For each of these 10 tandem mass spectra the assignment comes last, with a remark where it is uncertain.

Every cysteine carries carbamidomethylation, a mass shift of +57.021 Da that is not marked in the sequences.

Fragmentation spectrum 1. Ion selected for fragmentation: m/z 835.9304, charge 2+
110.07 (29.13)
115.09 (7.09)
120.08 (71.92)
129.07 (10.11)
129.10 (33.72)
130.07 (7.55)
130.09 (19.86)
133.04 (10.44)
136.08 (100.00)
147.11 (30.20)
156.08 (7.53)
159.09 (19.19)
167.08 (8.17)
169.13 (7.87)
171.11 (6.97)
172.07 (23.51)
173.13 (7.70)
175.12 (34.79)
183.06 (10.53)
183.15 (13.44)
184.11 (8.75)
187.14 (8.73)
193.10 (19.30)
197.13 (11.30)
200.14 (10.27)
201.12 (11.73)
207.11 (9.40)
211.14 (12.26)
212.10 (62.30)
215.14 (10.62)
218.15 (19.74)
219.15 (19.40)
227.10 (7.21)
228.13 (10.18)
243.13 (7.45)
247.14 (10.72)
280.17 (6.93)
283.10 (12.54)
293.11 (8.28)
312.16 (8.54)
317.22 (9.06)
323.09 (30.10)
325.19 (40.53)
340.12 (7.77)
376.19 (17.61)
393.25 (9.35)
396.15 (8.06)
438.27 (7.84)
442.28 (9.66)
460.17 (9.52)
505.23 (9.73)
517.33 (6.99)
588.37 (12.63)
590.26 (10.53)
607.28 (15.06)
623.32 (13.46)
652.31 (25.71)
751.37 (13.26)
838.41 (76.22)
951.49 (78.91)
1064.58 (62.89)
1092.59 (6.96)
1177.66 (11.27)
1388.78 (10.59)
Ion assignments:
m/z 120.08: immonium F
m/z 172.07: b2
m/z 175.12: y1
m/z 283.10: b3
m/z 325.19: internal PNL
m/z 376.19: y3
m/z 438.27: internal PNLL
m/z 505.23: y4
m/z 590.26: b6-NH3
m/z 607.28: b6
m/z 652.31: y5
m/z 751.37: y6
m/z 838.41: y7
m/z 951.49: y8
m/z 1064.58: y9
m/z 1177.66: y10
Hits:
#1 NGQ(-17.03)PNLLLSVFENSR (55%)
#2 NGQPN(-17.03)LLLSVFENSR (10%)
#3 N(-17.03)GQPNLLLSVFENSR (10%)
Localization is not certain.

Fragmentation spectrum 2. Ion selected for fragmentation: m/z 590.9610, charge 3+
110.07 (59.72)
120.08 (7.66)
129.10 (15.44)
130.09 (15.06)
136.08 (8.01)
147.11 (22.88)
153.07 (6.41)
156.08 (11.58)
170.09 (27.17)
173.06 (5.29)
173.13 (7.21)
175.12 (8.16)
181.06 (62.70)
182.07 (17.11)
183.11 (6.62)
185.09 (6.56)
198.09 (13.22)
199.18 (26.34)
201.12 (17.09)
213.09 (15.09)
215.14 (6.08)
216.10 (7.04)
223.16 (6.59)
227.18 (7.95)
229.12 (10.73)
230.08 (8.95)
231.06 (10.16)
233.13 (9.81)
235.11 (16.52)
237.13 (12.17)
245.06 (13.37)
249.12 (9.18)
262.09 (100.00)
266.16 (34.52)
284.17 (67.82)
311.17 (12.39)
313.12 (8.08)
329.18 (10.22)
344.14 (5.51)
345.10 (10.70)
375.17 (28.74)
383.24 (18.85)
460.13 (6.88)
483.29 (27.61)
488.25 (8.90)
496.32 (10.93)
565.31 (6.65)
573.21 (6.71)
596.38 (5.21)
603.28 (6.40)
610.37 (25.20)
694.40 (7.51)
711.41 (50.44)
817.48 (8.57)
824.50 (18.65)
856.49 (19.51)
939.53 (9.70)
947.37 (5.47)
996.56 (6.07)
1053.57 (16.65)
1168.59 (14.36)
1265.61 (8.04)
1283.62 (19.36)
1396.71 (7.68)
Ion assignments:
m/z 110.07: immonium H
m/z 129.10: y1-H2O
m/z 130.09: y1-NH3
m/z 147.11: y1
m/z 173.06: internal DG
m/z 198.09: b2-CH4SO
m/z 199.18: internal IL-CO
m/z 201.12: internal LD-CO
m/z 215.14: internal LT
m/z 216.10: internal TN
m/z 227.18: internal IL
m/z 229.12: internal LD
m/z 230.08: internal DGG
m/z 231.06: internal DD
m/z 237.13: internal VH
m/z 245.06: b2-NH3
m/z 262.09: b2
m/z 266.16: y2-H2O
m/z 284.17: y2
m/z 311.17: b3-CH4SO
m/z 329.18: internal LTN
m/z 344.14: internal LDD
m/z 345.10: internal DDGG
m/z 375.17: b3
m/z 383.24: y3
m/z 488.25: b4
m/z 496.32: y4
m/z 603.28: b5
m/z 610.37: y5
m/z 711.41: y6
m/z 824.50: y7
m/z 939.53: y8
m/z 947.37: b9
m/z 1053.57: y10
m/z 1168.59: y11
m/z 1265.61: y12-H2O
m/z 1283.62: y12
m/z 1396.71: y13
Hits:
#1 NM(+15.99)ILDDGGDLTNLVHK (99%)
Elemental formula: C74H123N21O27S; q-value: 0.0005; Order not fixed by the main ion series: N1-M2

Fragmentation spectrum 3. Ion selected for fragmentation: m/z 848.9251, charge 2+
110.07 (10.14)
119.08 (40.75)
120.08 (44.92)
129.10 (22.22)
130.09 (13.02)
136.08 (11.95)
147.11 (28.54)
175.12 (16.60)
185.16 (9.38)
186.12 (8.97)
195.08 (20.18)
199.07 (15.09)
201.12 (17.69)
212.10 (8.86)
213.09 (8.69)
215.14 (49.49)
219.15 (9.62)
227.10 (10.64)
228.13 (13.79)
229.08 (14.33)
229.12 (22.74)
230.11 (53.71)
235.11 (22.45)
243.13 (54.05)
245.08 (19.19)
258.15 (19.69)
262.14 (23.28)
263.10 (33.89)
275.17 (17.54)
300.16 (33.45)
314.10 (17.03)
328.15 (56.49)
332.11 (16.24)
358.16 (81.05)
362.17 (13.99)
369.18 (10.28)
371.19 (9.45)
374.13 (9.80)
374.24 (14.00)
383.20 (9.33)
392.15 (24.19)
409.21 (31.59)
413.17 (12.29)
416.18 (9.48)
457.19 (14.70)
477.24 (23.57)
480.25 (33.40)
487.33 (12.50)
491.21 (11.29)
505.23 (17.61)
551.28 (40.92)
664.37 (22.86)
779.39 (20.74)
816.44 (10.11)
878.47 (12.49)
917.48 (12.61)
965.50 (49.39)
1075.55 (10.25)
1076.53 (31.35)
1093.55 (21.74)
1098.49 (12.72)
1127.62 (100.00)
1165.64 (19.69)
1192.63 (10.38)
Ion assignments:
m/z 120.08: immonium F
m/z 129.10: y1-H2O
m/z 130.09: y1-NH3
m/z 147.11: y1
m/z 201.12: internal DI-CO
m/z 215.14: a2
m/z 228.13: internal VQ
m/z 229.12: internal DI
m/z 235.11: internal DF-CO
m/z 243.13: b2
m/z 245.08: internal ED
m/z 262.14: y2
m/z 263.10: internal DF
m/z 300.16: internal DIA
m/z 358.16: b3
m/z 362.17: internal DFV
m/z 371.19: internal DIAA
m/z 374.13: internal EDF-H2O
m/z 392.15: internal EDF
m/z 409.21: y3
m/z 477.24: a4
m/z 480.25: y4
m/z 505.23: b4
m/z 551.28: y5
m/z 664.37: y6
m/z 779.39: y7
m/z 878.47: y8
m/z 965.50: y9
m/z 1075.55: y10-H2O
m/z 1076.53: y10-NH3
m/z 1093.55: y10
m/z 1192.63: y11
Hits:
#1 IEDFVQSVDIAAFN(+0.98)K (99%)
Elemental formula: C77H117N17O26; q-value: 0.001; Protein: Probable elongation factor 1-delta isoform X1 (LOC118279562, A0A2H1WYK3); Organism: Spodoptera frugiperda; Order not fixed by the main ion series: I1-E2

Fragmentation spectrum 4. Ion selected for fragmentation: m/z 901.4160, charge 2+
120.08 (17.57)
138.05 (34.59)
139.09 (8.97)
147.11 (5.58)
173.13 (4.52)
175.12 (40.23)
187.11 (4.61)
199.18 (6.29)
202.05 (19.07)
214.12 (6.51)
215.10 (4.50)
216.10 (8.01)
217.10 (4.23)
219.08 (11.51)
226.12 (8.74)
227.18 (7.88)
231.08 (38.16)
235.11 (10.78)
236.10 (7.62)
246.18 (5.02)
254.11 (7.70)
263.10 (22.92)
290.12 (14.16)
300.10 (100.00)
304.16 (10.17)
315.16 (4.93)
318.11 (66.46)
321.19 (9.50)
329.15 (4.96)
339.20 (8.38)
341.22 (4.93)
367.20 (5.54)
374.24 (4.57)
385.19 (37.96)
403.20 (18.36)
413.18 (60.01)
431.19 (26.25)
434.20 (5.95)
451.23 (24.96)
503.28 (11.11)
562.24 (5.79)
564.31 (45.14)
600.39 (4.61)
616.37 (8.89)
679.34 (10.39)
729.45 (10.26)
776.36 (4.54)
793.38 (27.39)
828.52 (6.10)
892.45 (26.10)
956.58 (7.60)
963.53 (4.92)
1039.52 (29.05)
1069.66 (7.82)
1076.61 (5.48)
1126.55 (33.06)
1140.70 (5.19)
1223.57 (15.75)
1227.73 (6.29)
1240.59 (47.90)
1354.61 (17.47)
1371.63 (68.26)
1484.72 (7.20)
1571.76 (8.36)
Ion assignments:
m/z 120.08: immonium F
m/z 175.12: y1
m/z 214.12: internal VN
m/z 217.10: internal SF-H2O
m/z 219.08: internal MS
m/z 231.08: b2
m/z 235.11: internal SF
m/z 290.12: a3
m/z 300.10: b3-H2O
m/z 304.16: y2
m/z 318.11: b3
m/z 329.15: internal VND
m/z 403.20: a4
m/z 413.18: b4-H2O
m/z 431.19: b4
m/z 434.20: y3-NH3
m/z 451.23: y3
m/z 562.24: b5
m/z 564.31: y4
m/z 679.34: y5
m/z 776.36: y6-NH3
m/z 793.38: y6
m/z 892.45: y7
m/z 1039.52: y8
m/z 1126.55: y9
m/z 1223.57: y10-NH3
m/z 1240.59: y10
m/z 1354.61: y11-NH3
m/z 1371.63: y11
m/z 1484.72: y12
m/z 1571.76: y13
Hits:
#1 (+27.99)-AMSIMNSFVNDIFER (90%)
Elemental formula: C78H120N20O25S2; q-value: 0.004; Protein: Histone H2B (LOC118278906, A0A9R0DHW5); Organism: Spodoptera frugiperda; Order not fixed by the main ion series: A1-M2

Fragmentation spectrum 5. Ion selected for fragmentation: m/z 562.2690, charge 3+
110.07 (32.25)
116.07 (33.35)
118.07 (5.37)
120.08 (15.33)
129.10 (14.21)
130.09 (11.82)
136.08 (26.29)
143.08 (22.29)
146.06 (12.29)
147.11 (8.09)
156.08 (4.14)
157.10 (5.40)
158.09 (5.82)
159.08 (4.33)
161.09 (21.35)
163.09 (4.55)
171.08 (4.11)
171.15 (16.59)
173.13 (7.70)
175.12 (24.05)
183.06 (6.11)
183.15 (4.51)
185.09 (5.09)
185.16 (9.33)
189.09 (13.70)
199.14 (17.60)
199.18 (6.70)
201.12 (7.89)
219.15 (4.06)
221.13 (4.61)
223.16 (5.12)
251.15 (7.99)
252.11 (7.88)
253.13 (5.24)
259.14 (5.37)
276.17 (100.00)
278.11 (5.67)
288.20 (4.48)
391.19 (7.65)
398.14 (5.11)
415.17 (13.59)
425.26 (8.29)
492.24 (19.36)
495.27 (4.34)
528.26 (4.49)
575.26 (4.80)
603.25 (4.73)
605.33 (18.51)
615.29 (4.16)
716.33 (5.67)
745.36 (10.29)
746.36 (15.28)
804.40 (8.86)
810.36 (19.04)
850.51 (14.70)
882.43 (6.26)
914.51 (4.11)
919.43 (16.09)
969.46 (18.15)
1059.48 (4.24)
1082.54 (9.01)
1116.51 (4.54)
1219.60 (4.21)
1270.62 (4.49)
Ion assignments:
m/z 110.07: immonium H
m/z 136.08: immonium Y
m/z 158.09: y1-NH3
m/z 161.09: a2
m/z 171.08: b2-H2O
m/z 173.13: internal LS-CO
m/z 175.12: y1
m/z 189.09: b2
m/z 201.12: internal LS
m/z 223.16: internal HL-CO
m/z 251.15: internal HL
m/z 252.11: internal NH
m/z 259.14: y2-NH3
m/z 276.17: y2
m/z 278.11: internal YN
m/z 391.19: y3
m/z 415.17: internal YNH
m/z 492.24: y4
m/z 528.26: internal YNHL
m/z 575.26: a5
m/z 603.25: b5
m/z 605.33: y5
m/z 716.33: b6
m/z 882.43: y7
m/z 969.46: y8
m/z 1082.54: y9
m/z 1219.60: y10
Hits:
#1 STYNHLSSW(+3.99)LTDTR (90%)
Elemental formula: C72H109N21O26; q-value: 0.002; Order not fixed by the main ion series: S1-T2, Y3-N4, S8-W9

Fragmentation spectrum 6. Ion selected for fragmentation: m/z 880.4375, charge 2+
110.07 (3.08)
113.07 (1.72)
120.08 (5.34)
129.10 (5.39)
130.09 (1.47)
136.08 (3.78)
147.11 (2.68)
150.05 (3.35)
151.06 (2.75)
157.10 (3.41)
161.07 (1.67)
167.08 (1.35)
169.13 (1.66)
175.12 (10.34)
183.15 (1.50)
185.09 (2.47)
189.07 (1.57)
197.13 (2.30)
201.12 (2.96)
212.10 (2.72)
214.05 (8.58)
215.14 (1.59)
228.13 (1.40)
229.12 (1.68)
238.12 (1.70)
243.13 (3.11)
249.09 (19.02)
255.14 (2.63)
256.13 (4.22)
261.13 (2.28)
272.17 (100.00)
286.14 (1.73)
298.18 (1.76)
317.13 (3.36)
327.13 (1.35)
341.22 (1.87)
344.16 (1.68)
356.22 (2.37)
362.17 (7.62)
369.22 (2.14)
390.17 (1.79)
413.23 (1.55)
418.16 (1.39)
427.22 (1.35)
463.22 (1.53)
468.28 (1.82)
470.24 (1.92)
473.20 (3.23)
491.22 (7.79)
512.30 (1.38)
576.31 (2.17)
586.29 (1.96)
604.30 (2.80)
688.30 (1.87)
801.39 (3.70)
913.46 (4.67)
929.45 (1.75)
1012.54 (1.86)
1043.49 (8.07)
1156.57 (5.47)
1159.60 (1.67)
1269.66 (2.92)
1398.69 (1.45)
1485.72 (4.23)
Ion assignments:
m/z 120.08: immonium F
m/z 175.12: y1
m/z 185.09: b2-CH4SO
m/z 215.14: internal LE-CO
m/z 228.13: internal IN
m/z 243.13: internal LE
m/z 249.09: b2
m/z 255.14: y2-NH3
m/z 261.13: internal M(+15.99)L
m/z 272.17: y2
m/z 298.18: b3-CH4SO
m/z 341.22: internal LIN
m/z 344.16: b3-H2O
m/z 356.22: internal LEL
m/z 362.17: b3
m/z 390.17: internal M(+15.99)LE
m/z 427.22: b4-CH4SO
m/z 463.22: a4
m/z 473.20: b4-H2O
m/z 491.22: b4
m/z 576.31: a5
m/z 586.29: b5-H2O
m/z 604.30: b5
m/z 688.30: y6
m/z 801.39: y7
m/z 929.45: y8
m/z 1043.49: y9
m/z 1156.57: y10
m/z 1269.66: y11
m/z 1398.69: y12
Hits:
#1 TM(+15.99)LELINQLD(-18.01)GFDPR (45%)
#2 TM(+15.99)LELINQLDGFD(-18.01)PR (45%)
Localization is not certain.

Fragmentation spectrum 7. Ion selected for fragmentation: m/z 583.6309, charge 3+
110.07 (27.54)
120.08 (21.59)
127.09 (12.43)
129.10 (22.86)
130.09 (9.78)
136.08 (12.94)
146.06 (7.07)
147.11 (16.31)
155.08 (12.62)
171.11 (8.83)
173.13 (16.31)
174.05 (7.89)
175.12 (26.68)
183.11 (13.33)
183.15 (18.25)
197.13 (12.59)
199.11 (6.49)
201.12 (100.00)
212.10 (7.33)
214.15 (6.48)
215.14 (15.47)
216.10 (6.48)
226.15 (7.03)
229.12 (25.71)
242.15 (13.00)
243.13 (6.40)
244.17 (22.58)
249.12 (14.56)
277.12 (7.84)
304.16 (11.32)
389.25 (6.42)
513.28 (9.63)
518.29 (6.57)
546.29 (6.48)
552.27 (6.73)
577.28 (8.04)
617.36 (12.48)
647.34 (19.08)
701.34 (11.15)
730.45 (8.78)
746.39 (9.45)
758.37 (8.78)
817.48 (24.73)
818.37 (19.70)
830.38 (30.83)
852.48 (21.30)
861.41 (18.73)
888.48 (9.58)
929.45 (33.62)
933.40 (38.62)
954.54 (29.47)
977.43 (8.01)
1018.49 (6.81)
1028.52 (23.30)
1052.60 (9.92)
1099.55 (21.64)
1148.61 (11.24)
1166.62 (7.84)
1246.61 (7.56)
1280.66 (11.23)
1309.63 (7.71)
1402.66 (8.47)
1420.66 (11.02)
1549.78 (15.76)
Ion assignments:
m/z 129.10: y1-H2O
m/z 130.09: y1-NH3
m/z 147.11: y1
m/z 171.11: a2
m/z 199.11: b2
m/z 226.15: y2-H2O
m/z 244.17: y2
m/z 977.43: b9
m/z 1309.63: y12
m/z 1420.66: y13-NH3
Hits:
#1 TPIQIVGDDLTVTNPK and a calcium ion in place of two protons (+37.947 Da), position not fixed by the fragments (40%)

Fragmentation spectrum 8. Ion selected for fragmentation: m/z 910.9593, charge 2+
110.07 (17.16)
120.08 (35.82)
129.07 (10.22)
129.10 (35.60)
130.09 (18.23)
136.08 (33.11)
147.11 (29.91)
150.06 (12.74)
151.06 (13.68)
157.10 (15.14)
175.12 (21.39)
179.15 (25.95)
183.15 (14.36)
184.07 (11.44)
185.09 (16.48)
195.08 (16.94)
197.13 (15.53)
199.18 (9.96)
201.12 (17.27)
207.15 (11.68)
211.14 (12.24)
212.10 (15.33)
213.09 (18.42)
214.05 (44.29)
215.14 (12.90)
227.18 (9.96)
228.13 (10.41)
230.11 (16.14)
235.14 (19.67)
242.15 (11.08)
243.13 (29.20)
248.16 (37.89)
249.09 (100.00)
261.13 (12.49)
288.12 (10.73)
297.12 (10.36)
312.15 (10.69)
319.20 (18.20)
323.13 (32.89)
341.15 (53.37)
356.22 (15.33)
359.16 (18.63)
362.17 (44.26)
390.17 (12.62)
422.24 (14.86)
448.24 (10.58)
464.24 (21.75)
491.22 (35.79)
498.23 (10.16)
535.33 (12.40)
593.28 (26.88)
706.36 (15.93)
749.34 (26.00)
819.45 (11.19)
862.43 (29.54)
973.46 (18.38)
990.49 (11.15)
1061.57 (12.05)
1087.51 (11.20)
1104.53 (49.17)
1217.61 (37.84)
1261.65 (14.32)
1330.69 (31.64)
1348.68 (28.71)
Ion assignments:
m/z 120.08: immonium F
m/z 129.10: y1-H2O
m/z 130.09: y1-NH3
m/z 147.11: y1
m/z 185.09: b2-CH4SO
m/z 248.16: y2
m/z 249.09: b2
m/z 319.20: y3
m/z 362.17: b3
m/z 390.17: internal M(+15.99)LE
m/z 448.24: y4
m/z 491.22: b4
m/z 749.34: y7
m/z 862.43: y8
m/z 973.46: y9-NH3
m/z 990.49: y9
m/z 1087.51: y10-NH3
m/z 1104.53: y10
m/z 1217.61: y11
m/z 1330.69: y12
Hits:
#1 TM(+15.99)LELLNQLD(-18.01)GFEATK (85%)
Elemental formula: C80H129N19O27S; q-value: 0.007; Order not fixed by the main ion series: T1-M2, D10-F12

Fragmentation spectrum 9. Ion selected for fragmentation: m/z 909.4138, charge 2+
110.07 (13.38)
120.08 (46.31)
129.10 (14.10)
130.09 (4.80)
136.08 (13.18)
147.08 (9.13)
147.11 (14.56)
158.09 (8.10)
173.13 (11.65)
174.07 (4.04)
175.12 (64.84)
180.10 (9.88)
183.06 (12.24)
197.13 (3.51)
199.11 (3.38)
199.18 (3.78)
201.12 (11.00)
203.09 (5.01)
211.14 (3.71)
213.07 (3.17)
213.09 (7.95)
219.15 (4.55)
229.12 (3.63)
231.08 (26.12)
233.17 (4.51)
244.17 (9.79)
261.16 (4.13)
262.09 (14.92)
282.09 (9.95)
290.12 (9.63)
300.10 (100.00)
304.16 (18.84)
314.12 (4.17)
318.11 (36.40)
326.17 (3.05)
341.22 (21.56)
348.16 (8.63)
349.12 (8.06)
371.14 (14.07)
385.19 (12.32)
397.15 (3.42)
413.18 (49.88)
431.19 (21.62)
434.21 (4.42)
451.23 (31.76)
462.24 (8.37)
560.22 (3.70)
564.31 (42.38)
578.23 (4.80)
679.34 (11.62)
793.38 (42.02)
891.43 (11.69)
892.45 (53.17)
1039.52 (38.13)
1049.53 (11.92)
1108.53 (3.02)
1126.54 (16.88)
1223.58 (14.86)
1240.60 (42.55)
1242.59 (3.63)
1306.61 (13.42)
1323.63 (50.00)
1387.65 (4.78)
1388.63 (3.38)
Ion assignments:
m/z 120.08: immonium F
m/z 158.09: y1-NH3
m/z 173.13: internal SI-CO
m/z 175.12: y1
m/z 201.12: internal SI
m/z 203.09: a2
m/z 213.07: b2-H2O
m/z 229.12: internal DI
m/z 231.08: b2
m/z 233.17: internal IF-CO
m/z 261.16: internal IF
m/z 262.09: internal M(+15.99)N
m/z 290.12: a3
m/z 300.10: b3-H2O
m/z 304.16: y2
m/z 318.11: b3
m/z 348.16: internal SIM(+15.99)
m/z 349.12: internal M(+15.99)NS
m/z 413.18: b4-H2O
m/z 431.19: b4
m/z 434.21: y3-NH3
m/z 451.23: y3
m/z 560.22: b5-H2O
m/z 564.31: y4
m/z 578.23: b5
m/z 679.34: y5
m/z 793.38: y6
m/z 892.45: y7
m/z 1039.52: y8
m/z 1108.53: y9-H2O
m/z 1126.54: y9
m/z 1223.58: y10-NH3
m/z 1240.60: y10
m/z 1323.63: y11-CH4SO
Hits:
#1 (+27.99)-AMSIM(+15.99)NSFVNDIFER (90%)
Elemental formula: C78H120N20O26S2; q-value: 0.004; Protein: Histone H2B (LOC118278906, A0A9R0DHW5); Organism: Spodoptera frugiperda; Order not fixed by the main ion series: A1-M2

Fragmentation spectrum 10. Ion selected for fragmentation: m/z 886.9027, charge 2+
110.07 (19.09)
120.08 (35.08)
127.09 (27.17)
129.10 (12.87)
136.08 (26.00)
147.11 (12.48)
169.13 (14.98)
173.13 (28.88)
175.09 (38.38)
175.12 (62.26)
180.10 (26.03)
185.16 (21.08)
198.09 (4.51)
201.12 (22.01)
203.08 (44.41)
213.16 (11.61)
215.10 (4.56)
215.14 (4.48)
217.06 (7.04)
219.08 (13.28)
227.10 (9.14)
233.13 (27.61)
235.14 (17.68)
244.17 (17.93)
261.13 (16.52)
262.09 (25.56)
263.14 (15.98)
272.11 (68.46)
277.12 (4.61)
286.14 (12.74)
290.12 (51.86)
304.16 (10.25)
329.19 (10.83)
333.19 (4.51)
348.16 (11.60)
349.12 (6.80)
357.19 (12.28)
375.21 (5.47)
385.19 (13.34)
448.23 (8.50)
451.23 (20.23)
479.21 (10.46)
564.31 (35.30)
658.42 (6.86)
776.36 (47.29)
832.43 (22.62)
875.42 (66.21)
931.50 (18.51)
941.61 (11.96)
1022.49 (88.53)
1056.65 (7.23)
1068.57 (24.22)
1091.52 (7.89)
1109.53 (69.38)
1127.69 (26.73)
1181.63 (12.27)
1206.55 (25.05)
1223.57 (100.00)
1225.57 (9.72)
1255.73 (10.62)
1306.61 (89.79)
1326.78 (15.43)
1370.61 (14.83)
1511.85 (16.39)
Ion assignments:
m/z 120.08: immonium F
m/z 173.13: internal SI-CO
m/z 175.09: a2
m/z 175.12: y1
m/z 201.12: internal SI
m/z 203.08: b2
m/z 219.08: internal MS
m/z 233.13: internal IM(+15.99)-CO
m/z 261.13: internal IM(+15.99)
m/z 262.09: internal M(+15.99)N
m/z 272.11: b3-H2O
m/z 277.12: internal FE
m/z 290.12: b3
m/z 304.16: y2
m/z 348.16: internal SIM(+15.99)
m/z 349.12: internal M(+15.99)NS
m/z 385.19: b4-H2O
m/z 451.23: y3
m/z 564.31: y4
m/z 776.36: y6
m/z 875.42: y7
m/z 1022.49: y8
m/z 1091.52: y9-H2O
m/z 1109.53: y9
m/z 1206.55: y10-NH3
m/z 1223.57: y10
m/z 1306.61: y11-CH4SO
m/z 1370.61: y11
Hits:
#1 AMSIM(+15.99)NSFVN(-17.03)DIFER (75%)

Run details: Species in the dataset: Spodoptera frugiperda and Trichoplusia ni. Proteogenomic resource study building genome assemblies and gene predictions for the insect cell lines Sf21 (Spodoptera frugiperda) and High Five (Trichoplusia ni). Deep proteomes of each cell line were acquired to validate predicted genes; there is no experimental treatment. The digestion used trypsin. The software merged each recognised isotope cluster into one peak at charge 1.